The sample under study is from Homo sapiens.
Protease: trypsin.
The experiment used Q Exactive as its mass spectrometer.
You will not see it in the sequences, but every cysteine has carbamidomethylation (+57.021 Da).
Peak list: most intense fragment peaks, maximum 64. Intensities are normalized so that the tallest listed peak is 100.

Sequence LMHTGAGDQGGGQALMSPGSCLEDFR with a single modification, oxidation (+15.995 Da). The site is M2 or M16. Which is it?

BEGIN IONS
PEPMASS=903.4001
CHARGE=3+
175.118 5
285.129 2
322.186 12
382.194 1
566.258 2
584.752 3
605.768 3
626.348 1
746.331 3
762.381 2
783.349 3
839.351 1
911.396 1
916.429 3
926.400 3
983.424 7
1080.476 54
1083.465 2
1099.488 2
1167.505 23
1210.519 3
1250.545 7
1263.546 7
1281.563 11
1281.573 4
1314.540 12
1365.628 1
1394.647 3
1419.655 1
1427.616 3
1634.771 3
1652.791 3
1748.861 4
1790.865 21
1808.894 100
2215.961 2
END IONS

The signal assigned to b14 at 1281.563, y11 at 1314.540 and y12 at 1427.616 is compatible with M16 and not with M2. Site: M16. Peptide: LMHTGAGDQGGGQALM(ox)SPGSCLEDFR.

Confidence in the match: secure
Ions assigned:
175.118: y1
322.186: y2
566.258: y4
926.400: y7
983.424: y8
1080.476: y9
1167.505: y10
1314.540: y11
1427.616: y12
382.194: b3
783.349: b8
911.396: b9
1210.519: b13
605.768: b13^2
1281.563: b14
1394.647: b15
1250.545: y11-CH4SO
1263.546: b14-H2O